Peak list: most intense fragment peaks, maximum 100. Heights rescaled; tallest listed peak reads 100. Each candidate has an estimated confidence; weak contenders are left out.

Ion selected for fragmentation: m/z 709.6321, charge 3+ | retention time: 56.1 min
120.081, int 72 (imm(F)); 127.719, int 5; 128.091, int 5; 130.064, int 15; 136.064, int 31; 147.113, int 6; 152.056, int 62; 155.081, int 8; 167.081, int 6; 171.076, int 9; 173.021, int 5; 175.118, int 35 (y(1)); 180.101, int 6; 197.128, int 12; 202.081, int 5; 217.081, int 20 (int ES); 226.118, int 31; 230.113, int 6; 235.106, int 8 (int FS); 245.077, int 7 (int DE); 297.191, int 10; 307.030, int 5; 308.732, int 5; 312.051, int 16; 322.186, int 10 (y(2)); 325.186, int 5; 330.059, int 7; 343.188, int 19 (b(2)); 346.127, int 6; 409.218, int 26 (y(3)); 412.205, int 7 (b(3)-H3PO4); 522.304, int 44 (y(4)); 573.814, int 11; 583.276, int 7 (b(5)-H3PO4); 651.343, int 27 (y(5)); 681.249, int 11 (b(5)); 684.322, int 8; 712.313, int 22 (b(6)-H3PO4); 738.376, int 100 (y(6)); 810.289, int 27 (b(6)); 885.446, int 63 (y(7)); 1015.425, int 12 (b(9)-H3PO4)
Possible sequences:
1) RWS[Phospho]GNESTDEFSELSFR: 99%
Modifications: phosphorylation on S3 | Chemical formula: C88H128N25O35P | Monoisotopic mass: 2125.8742 Da | Matched intensity: 64% | Bonds covered: 10 of 16 | Protein: Leucine-rich repeat and calponin homology domain-containing protein 4 (LRCH4, O75427) | Protein's organism: Homo sapiens | Precursor neutral mass: 2125.874 Da | Residues whose order the peaks leave open: R1-W2, S3-N5, S7-E10

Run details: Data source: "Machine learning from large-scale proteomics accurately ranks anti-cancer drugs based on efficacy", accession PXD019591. This one is from Homo sapiens. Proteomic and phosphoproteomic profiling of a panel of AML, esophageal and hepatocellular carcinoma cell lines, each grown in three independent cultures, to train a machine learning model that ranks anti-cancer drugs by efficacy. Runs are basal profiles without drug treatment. Conditions of this sample: material: cancer cell line. The protease here was trypsin. For these measurements the instrument was Q Exactive Plus.